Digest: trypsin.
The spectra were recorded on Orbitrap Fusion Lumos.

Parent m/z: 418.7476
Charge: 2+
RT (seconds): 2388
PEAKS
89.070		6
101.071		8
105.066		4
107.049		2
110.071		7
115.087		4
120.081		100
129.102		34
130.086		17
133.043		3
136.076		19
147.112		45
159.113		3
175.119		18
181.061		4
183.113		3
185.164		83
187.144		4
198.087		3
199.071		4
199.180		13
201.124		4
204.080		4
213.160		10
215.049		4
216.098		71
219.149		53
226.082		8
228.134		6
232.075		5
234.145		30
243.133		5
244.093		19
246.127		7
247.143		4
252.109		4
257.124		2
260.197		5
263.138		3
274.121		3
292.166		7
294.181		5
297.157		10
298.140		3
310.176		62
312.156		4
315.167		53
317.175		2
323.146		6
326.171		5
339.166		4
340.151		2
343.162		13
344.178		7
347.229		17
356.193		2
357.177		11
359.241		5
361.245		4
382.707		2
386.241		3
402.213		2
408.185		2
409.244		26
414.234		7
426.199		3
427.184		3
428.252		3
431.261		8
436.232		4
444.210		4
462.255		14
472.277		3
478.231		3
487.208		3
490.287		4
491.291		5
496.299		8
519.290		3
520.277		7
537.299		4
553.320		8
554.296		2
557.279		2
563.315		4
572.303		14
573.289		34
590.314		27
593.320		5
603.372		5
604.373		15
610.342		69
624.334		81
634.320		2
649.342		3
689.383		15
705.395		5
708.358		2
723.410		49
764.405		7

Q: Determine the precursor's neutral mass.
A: The value is 835.481 Da, the product of (m/z − 1.00728) and 2.

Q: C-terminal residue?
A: K, lysine.

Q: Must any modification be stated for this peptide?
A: Negative.

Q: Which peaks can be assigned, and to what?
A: y1 at 147.112, y2 at 310.176, y3 at 409.244, y4 at 537.299, y5 at 624.334, y6 at 723.410, b2 at 213.160, b4 at 428.252, y1-H2O at 129.102, y1-NH3 at 130.086, y2-H2O at 292.166, y4-H2O at 519.290, y4-NH3 at 520.277, y6-H2O at 705.395, a2 at 185.164, VSQ-H2O internal at 297.157, VSQ internal at 315.167, VSQV internal at 414.234, SQVY internal at 478.231, immonium Q at 101.071, immonium Y at 136.076

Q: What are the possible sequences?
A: LVSQVYK
Reliability: almost certain, 99%

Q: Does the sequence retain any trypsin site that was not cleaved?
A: None were missed.

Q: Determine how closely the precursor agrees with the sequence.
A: With a calculated m/z of 418.7475, the error comes to +0.3 ppm.